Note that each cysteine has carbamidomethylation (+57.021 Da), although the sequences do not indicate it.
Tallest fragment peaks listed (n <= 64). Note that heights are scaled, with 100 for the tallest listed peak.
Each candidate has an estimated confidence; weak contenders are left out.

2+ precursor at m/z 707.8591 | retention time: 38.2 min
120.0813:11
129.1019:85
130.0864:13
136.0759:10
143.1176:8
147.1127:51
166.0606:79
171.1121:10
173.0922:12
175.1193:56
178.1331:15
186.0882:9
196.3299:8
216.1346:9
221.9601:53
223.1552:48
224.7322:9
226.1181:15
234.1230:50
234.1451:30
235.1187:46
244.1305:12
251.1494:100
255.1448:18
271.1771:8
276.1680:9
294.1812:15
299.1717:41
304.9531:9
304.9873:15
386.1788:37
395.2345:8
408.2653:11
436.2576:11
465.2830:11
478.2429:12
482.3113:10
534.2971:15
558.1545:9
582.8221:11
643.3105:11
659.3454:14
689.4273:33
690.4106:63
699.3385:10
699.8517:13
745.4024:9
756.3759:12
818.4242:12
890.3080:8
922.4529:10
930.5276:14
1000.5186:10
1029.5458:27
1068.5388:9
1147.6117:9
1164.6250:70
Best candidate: RNDAWLPSQATR (very likely, 90%)
Theoretical neutral mass: 1413.7113 Da | Precursor error: -5.4 ppm | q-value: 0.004 | Protein match: Trafficking protein particle complex subunit 12 (Trappc12, Q8K2L8) | Protein's organism: Mus musculus | Precursor neutral mass: 1413.704 Da
Interpreted peaks:
120.0813:11 = ?
129.1019:85 = ?
130.0864:13 = ?
136.0759:10 = ?
143.1176:8 = ?
147.1127:51 = ?
166.0606:79 = ?
171.1121:10 = ?
173.0922:12 = ?
175.1193:56 = y1
178.1331:15 = ?
186.0882:9 = ?
196.3299:8 = ?
216.1346:9 = ?
221.9601:53 = ?
223.1552:48 = ?
224.7322:9 = ?
226.1181:15 = ?
234.1230:50 = ?
234.1451:30 = ?
235.1187:46 = ?
244.1305:12 = ?
251.1494:100 = ?
255.1448:18 = ?
271.1771:8 = ?
276.1680:9 = y2
294.1812:15 = ?
299.1717:41 = ?
304.9531:9 = ?
304.9873:15 = ?
386.1788:37 = b3
395.2345:8 = ?
408.2653:11 = ?
436.2576:11 = ?
465.2830:11 = ?
478.2429:12 = ?
482.3113:10 = ?
534.2971:15 = ?
558.1545:9 = ?
582.8221:11 = ?
643.3105:11 = ?
659.3454:14 = y6
689.4273:33 = ?
690.4106:63 = ?
699.3385:10 = precursor-17^2+
699.8517:13 = ?
745.4024:9 = ?
756.3759:12 = b6
818.4242:12 = ?
890.3080:8 = ?
922.4529:10 = b8-18
930.5276:14 = ?
1000.5186:10 = ?
1029.5458:27 = y9
1068.5388:9 = b9
1147.6117:9 = ?
1164.6250:70 = ?

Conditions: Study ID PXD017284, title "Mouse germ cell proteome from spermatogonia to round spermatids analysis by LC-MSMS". The sample under study is from Mus musculus. Experimental condition: material: male germ cells; fraction: fraction 4. Proteolysis was carried out with trypsin. Note that the data were acquired on Q Exactive HF with HCD fragmentation.